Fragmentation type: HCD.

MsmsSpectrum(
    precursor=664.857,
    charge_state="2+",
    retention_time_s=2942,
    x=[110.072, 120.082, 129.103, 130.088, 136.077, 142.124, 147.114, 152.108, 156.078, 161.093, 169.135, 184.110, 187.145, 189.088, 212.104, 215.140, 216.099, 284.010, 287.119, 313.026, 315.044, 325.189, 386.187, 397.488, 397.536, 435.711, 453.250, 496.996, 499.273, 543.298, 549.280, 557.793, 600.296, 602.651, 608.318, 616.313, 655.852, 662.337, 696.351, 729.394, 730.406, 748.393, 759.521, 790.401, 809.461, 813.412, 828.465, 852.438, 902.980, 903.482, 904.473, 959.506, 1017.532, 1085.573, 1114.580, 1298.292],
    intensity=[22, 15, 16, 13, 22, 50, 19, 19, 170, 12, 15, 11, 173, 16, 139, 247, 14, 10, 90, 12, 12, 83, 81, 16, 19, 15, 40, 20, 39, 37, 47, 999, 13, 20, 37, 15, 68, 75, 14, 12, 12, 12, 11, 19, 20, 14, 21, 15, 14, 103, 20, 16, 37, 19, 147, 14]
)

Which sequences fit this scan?
LTPNLQYIVMH - 99%

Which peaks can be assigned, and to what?
557.793 = y9^2, 215.140 = b2, 187.145 = a2, 156.078 = y1, 1114.580 = y9, 212.104 = internal-PN, 903.482 = y7, 287.119 = y2, 325.189 = internal-PNL, 386.187 = y3, 662.337 = y5, 655.852 = parent-H2O^2, 549.280 = y9-NH3^2, 453.250 = internal-PNLQ, 499.273 = y4, 1017.532 = y8, 608.318 = y10^2, 110.072 = Imm-H, 136.077 = Imm-Y, 790.401 = y6, 616.313 = internal-PNLQY, 813.412 = b7-NH3, 729.394 = internal-PNLQYI, 184.110 = internal-PN-CO

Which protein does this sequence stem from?
Rab proteins geranylgeranyltransferase component A 1 (CHM, P24386), residues 329 to 339.